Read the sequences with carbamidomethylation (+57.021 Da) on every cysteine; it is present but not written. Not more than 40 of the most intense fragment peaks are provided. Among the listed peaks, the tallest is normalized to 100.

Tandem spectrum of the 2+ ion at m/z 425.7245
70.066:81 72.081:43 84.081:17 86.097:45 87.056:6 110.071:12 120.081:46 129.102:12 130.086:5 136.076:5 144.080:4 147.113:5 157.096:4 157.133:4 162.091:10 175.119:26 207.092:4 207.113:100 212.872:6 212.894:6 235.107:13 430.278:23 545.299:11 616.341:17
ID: SFADALAR
Estimated confidence: 99%
Molecular formula: C37H59N11O12 | Calculated monoisotopic mass: 849.4345 Da | Error: -0.0 ppm | Share of listed intensity explained: 55% | Cleavages seen: 4 of 7
Ion assignments: imm L/I (86.097); imm F (120.081); y1 (175.119); a2 (207.113); b2 (235.107); y4 (430.278); y5 (545.299); y6 (616.341)

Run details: Sample source (organism): Microbacterium sp. LEw-1055. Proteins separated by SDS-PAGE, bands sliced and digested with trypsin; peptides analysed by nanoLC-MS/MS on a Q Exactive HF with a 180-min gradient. Conditions of this sample: strain: Viu22. Digestion of the proteins employed trypsin. Instrument | Q Exactive HF.